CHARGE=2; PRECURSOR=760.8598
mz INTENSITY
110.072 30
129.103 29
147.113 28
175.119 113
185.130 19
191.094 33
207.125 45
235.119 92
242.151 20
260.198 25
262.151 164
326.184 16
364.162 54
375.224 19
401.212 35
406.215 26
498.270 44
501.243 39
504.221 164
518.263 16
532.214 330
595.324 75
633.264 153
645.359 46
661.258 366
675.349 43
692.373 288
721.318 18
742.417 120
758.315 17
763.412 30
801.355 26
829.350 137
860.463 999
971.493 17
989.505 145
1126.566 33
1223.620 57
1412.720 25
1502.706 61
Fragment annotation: 860.463 is y8, 661.258 is b6, 532.214 is b5, 692.373 is y6, 504.221 is a5, 633.264 is a6, 989.505 is y9, 829.350 is b8, 175.119 is y1, 235.119 is int PH, 595.324 is y5, 1223.620 is y11, 364.162 is int EPH, 207.125 is int PH-CO, 498.270 is y4, 675.349 is y6-NH3, 401.212 is y3, 1126.566 is y10, 110.072 is imm. H, 763.412 is y7, 801.355 is a8, 758.315 is b7, 971.493 is y9-H2O, 518.263 is int PPPPE
Best hit: [Gln->pyro-Glu]-QGEPHEPAPPPPER - 0.99
Molecular formula: C67H97N19O22; From protein: Uncharacterized protein (SRIMR7_13465, A0ABY3Z3V8); Protein positions: 61-74; Observed mass: 1519.705 Da; Stretches of unproven order: Q1-E3, P12-E13

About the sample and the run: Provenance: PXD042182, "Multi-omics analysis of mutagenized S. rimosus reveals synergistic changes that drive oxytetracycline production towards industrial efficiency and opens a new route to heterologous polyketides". Organism(s): Streptomyces rimosus subsp. rimosus. Recorded for this sample: material: cells. Enzyme used for proteolysis: trypsin. Mass spectrometer used: Q Exactive HF. The software merged each recognised isotope cluster into one peak at charge 1.